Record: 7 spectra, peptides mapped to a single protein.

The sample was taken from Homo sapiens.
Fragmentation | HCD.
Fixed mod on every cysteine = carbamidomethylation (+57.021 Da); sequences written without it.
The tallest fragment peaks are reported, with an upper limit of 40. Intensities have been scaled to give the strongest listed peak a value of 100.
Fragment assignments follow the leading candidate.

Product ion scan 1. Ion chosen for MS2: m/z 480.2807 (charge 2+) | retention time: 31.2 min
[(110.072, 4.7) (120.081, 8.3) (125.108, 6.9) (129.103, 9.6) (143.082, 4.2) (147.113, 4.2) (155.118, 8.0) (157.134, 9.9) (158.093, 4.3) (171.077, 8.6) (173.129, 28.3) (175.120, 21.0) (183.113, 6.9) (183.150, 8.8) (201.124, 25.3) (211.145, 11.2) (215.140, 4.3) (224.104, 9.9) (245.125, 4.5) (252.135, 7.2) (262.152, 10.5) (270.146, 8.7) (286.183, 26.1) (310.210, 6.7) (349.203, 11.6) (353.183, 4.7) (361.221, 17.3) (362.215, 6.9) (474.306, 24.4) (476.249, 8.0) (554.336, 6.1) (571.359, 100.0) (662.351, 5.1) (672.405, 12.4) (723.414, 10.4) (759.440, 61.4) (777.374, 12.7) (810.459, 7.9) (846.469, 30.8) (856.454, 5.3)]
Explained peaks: 175.12 y1 +R, 262.15 y2 +S, 361.22 y3 +V, 474.31 y4 +L, 571.36 y5 +P, 286.18 y5^2, 672.41 y6 +T, 759.44 y7 +S, 846.47 y8 +S, 201.12 b2 +LS, 158.09 y1-NH3, 245.13 y2-NH3, 554.34 y5-NH3, 183.11 b2-H2O, 270.15 b3-H2O, 173.13 a2, 183.15 int PL-CO, 211.15 int PL
Peptide: LSSTPLVSR [secure, 99%]

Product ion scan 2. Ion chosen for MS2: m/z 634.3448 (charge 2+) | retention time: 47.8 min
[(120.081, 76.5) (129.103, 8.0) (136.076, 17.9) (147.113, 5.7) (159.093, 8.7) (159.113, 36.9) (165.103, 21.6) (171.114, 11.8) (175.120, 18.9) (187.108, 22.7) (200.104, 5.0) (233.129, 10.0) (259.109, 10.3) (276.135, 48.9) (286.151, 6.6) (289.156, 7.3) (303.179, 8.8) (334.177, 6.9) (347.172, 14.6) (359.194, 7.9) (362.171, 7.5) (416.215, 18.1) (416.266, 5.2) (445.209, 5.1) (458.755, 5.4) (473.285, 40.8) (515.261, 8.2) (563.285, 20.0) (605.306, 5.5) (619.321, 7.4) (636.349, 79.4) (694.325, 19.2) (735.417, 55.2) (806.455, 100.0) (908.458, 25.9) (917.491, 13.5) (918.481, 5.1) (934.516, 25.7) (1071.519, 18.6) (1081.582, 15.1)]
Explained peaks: 175.12 y1 +R, 303.18 y2 +Q, 416.27 y3 +L, 473.29 y4 +G, 636.35 y5 +Y, 735.42 y6 +V, 806.46 y7 +A, 934.52 y8 +Q, 1081.58 y9 +F, 187.11 b2 +SV, 334.18 b3 +F, 286.15 y2-NH3, 619.32 y5-NH3, 917.49 y8-NH3, 445.21 b4-NH3, 515.26 b5-H2O, 159.11 a2, 171.11 int AV, 200.10 int QA, 276.14 int FQ, 347.17 int FQA, 120.08 immonium F, 136.08 immonium Y
Peptide: SVFQAVYGLQR [secure, 99%]

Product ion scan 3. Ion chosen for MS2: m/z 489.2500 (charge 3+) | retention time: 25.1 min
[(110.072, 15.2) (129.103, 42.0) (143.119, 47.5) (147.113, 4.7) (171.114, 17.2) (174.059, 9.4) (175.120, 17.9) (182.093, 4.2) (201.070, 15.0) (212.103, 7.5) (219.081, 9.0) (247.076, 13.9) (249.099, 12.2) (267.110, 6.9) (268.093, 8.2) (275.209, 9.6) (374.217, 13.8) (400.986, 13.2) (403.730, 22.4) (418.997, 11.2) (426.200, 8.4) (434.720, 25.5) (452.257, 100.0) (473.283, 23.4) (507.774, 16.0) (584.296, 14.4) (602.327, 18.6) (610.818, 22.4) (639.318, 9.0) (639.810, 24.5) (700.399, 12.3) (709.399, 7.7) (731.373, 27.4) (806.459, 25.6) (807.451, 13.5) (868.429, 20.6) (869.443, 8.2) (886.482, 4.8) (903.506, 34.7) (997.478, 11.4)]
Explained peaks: 175.12 y1 +R, 374.22 y3 +AQ, 473.28 y4 +V, 602.33 y5 +E, 731.37 y6 +E, 868.43 y7 +H, 434.72 y7^2, 997.48 y8 +E, 584.30 y10^2 +AV, 171.11 b2 +AV, 639.32 y11-H2O^2, 639.81 y11-NH3^2, 452.26 b5-NH3, 143.12 a2, 249.10 int EH-H2O, 267.11 int EH, 110.07 immonium H
Peptide: AVQAVEHEEVAQR [probable, 90%]

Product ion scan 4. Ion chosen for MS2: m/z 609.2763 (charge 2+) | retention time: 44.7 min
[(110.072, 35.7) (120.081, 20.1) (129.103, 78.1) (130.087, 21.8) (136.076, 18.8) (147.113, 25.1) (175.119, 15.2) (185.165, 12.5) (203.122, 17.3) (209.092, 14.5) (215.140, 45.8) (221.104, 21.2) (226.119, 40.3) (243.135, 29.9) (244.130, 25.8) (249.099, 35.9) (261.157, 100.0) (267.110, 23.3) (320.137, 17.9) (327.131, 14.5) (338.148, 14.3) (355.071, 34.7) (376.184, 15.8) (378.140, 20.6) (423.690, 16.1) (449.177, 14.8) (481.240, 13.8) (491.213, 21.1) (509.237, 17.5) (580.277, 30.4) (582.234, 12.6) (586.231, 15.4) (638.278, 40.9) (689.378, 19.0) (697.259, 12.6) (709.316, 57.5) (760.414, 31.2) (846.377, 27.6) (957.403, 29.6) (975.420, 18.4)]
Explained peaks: 147.11 y1 +K, 261.16 y2 +N, 376.18 y3 +D, 491.21 y4 +D, 638.28 y5 +F, 709.32 y6 +A, 846.38 y7 +H, 423.69 y7^2, 975.42 y8 +E, 243.14 b2 +IE, 509.24 b4 +EH, 580.28 b5 +A, 957.40 b8 +FDD, 129.10 y1-H2O, 130.09 y1-NH3, 244.13 y2-NH3, 215.14 a2, 481.24 a4, 249.10 int EH-H2O, 267.11 int EH, 320.14 int EHA-H2O, 338.15 int EHA, 110.07 immonium H, 120.08 immonium F
Peptide: IEEHAFDDNK [secure, 99%]

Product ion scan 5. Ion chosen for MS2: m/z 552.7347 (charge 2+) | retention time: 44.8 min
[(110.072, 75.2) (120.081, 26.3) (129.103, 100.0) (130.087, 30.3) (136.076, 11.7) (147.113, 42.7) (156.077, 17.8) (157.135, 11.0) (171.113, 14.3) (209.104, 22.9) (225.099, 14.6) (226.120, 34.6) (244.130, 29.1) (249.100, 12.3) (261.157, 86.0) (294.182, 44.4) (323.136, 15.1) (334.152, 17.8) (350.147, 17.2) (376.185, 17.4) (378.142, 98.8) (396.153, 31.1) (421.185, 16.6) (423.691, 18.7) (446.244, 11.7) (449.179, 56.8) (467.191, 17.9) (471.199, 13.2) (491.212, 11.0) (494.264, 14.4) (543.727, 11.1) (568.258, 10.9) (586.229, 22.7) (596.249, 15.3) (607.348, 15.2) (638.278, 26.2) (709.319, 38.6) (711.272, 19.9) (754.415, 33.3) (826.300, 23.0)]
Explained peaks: 147.11 y1 +K, 261.16 y2 +N, 376.19 y3 +D, 491.21 y4 +D, 638.28 y5 +F, 709.32 y6 +A, 423.69 y7^2 +H, 396.15 b3 +EEH, 467.19 b4 +A, 129.10 y1-H2O, 130.09 y1-NH3, 244.13 y2-NH3, 378.14 b3-H2O, 449.18 b4-H2O, 596.25 b5-H2O, 711.27 b6-H2O, 826.30 b7-H2O, 543.73 p-H2O^2, 209.10 int HA, 471.20 int HAFD, 110.07 immonium H, 120.08 immonium F
Peptide: EEHAFDDNK [secure, 99%]

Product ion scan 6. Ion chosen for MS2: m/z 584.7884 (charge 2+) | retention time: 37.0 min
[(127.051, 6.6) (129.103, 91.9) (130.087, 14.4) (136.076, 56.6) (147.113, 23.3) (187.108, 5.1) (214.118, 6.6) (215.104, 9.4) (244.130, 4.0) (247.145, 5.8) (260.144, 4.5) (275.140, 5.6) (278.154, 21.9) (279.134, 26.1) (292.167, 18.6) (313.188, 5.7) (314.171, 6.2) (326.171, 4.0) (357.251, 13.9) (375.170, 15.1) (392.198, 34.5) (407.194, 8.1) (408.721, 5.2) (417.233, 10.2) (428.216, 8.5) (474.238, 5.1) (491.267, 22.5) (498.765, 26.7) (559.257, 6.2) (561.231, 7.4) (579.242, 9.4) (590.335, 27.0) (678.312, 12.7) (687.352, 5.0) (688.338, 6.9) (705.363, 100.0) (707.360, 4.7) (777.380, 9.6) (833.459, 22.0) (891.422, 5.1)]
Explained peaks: 147.11 y1 +K, 278.15 y2 +M, 392.20 y3 +N, 491.27 y4 +V, 590.34 y5 +V, 705.36 y6 +D, 833.46 y7 +K, 417.23 y7^2, 498.77 y8^2 +Y, 579.24 b5, 678.31 b6 +V, 777.38 b7 +V, 891.42 b8 +N, 129.10 y1-H2O, 130.09 y1-NH3, 260.14 y2-H2O, 375.17 y3-NH3, 474.24 y4-NH3, 687.35 y6-H2O, 688.34 y6-NH3, 408.72 y7-NH3^2, 561.23 b5-H2O, 187.11 int DV-CO, 214.12 int VN, 215.10 int DV, 244.13 int KD, 292.17 int YK, 313.19 int VVN, 314.17 int DVV, 407.19 int DYK, 428.22 int DVVN, 136.08 immonium Y
Peptide: GDYKDVVNMK [secure, 99%]

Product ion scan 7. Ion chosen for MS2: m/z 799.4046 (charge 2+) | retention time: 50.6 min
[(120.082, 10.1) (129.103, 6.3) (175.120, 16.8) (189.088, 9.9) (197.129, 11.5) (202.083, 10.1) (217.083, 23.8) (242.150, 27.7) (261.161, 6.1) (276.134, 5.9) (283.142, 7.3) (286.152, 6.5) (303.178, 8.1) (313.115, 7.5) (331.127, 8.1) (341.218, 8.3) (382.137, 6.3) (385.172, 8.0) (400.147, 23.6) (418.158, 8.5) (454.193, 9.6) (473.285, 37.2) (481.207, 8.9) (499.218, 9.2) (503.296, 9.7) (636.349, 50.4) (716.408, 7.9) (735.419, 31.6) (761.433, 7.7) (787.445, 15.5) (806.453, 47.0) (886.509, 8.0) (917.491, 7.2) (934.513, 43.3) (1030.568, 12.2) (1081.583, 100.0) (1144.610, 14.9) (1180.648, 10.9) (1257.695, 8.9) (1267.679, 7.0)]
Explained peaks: 175.12 y1 +R, 303.18 y2 +Q, 473.29 y4 +GL, 636.35 y5 +Y, 735.42 y6 +V, 806.45 y7 +A, 934.51 y8 +Q, 1081.58 y9 +F, 1180.65 y10 +V, 1267.68 y11 +S, 217.08 b2 +SE, 331.13 b3 +N, 418.16 b4 +S, 286.15 y2-NH3, 917.49 y8-NH3, 313.12 b3-H2O, 400.15 b4-H2O, 499.22 b5-H2O, 189.09 a2, 202.08 int NS, 242.15 int LQ, 276.13 int FQ, 120.08 immonium F
Peptide: SENSVFQAVYGLQR [secure, 99%]

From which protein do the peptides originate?
Transmembrane and coiled-coil domain-containing protein 3 (TMCO3, Q6UWJ1).

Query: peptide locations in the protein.
AVQAVEHEEVAQR (19-31), SENSVFQAVYGLQR (106-119), SVFQAVYGLQR (109-119), GDYKDVVNMK (123-132), IEEHAFDDNK (198-207), EEHAFDDNK (199-207), LSSTPLVSR (389-397).

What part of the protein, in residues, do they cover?
8% of the protein: 56 of 677 residues.